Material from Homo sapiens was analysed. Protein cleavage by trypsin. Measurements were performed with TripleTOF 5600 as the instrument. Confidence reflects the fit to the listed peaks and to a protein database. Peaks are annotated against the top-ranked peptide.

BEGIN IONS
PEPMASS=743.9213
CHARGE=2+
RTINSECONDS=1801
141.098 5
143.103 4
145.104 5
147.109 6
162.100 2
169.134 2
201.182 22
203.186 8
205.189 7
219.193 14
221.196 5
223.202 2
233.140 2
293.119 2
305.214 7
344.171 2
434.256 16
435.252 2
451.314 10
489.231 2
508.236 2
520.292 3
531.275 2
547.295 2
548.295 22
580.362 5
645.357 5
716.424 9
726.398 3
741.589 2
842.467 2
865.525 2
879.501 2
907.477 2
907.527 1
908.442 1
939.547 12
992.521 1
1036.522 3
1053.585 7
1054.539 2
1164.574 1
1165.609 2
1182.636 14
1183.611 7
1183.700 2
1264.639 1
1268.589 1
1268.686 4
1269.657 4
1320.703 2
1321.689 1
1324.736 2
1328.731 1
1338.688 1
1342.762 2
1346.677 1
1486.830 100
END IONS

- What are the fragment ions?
  * 451.314 = y1
* 580.362 = y2
* 939.547 = y5
* 1053.585 = y6
* 434.256 = b1
* 548.295 = b2
* 645.357 = b3
* 907.477 = b5
* 1036.522 = b6
* 531.275 = b2-NH3
* 726.398 = b4-H2O
* 1486.830 = p
* 489.231 = internal-PVYE
* 305.214 = tag ion

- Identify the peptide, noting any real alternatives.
  [iTRAQ8plex]-ENPVYEK[iTRAQ8plex]
Confidence in the match: 95%
Close rivals: none

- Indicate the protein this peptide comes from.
  Large ribosomal subunit protein uL18 (RPL5, P46777), residues 249 to 255.

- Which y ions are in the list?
  y1, y2, y5 and y6.

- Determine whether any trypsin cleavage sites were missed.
  Missed cleavages: none.